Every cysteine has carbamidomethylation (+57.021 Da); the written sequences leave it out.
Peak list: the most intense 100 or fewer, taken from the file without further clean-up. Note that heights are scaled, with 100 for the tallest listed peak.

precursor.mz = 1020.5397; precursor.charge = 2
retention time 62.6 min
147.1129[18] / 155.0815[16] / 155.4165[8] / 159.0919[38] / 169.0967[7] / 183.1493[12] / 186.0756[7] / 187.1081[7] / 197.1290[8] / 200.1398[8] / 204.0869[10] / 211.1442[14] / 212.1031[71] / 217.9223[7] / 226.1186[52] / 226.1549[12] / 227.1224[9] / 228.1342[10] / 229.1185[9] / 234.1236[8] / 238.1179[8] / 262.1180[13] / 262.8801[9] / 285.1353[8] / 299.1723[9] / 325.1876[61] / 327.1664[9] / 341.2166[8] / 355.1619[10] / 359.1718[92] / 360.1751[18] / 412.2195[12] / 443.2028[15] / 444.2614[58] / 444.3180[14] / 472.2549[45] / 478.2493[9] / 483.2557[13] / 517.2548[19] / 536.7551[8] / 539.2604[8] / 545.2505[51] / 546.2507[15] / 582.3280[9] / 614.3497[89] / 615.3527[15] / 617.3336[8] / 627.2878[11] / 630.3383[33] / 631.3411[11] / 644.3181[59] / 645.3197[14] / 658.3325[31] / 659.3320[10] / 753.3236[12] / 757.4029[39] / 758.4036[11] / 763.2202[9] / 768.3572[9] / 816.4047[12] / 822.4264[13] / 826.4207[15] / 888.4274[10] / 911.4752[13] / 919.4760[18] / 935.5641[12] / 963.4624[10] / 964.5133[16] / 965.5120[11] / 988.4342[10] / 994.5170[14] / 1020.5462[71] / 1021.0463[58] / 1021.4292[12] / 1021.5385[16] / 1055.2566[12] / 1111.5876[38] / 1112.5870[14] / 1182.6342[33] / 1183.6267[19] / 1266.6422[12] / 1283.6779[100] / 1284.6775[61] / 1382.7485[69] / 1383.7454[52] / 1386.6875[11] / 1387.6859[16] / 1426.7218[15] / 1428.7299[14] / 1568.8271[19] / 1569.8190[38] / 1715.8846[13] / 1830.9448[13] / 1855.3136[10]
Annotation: 614.3497 is y6; 964.5133 is y9; 1111.5876 is y10; 1182.6342 is y11; 1283.6779 is y12; 1382.7485 is y13; 1568.8271 is y14; 1715.8846 is y15; 211.1442 is b2; 325.1876 is b3; 472.2549 is b4; 658.3325 is b5; 757.4029 is b6; 1426.7218 is b12; 826.4207 is b14++; 919.4760 is b16++; 1266.6422 is y12-NH3; 911.4752 is b8-H2O; 183.1493 is a2; 444.2614 is a4; 630.3383 is a5; 169.0967 is internal-VS-H2O; 187.1081 is internal-VS; 200.1398 is internal-QV-CO; 212.1031 is internal-PN; 226.1186 is internal-PQ; 228.1342 is internal-QV; 234.1236 is internal-NF-CO; 262.1180 is internal-NF; 359.1718 is internal-PNF; 412.2195 is internal-PQVS; 483.2557 is internal-PQVSA; 545.2505 is internal-PNFW; 644.3181 is internal-PNFWV; 159.0919 is W immonium; 227.1224 is internal-PQ isotope; 360.1751 is internal-PNF isotope; 546.2507 is internal-PNFW isotope; 615.3527 is y6 isotope; 631.3411 is a5 isotope; 645.3197 is internal-PNFWV isotope; 659.3320 is b5 isotope; 758.4036 is b6 isotope; 965.5120 is y9 isotope; 1112.5870 is y10 isotope; 1284.6775 is y12 isotope; 1383.7454 is y13 isotope
Best match: IPNFWVTAFVNHPQVSAL (99%)
Elemental formula: C98H142N24O24 | Calculated monoisotopic mass: 2039.0629 Da | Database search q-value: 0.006 | Order not fixed by the main ion series: I1-P2, V10-H12, P13-Q14, V15-S16, A17-L18

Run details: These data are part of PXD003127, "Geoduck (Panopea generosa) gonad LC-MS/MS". Experimental condition: organism: Panopea generosa; material: gonad. Digestion: trypsin. Fragmentation: HCD; instrument: Q Exactive.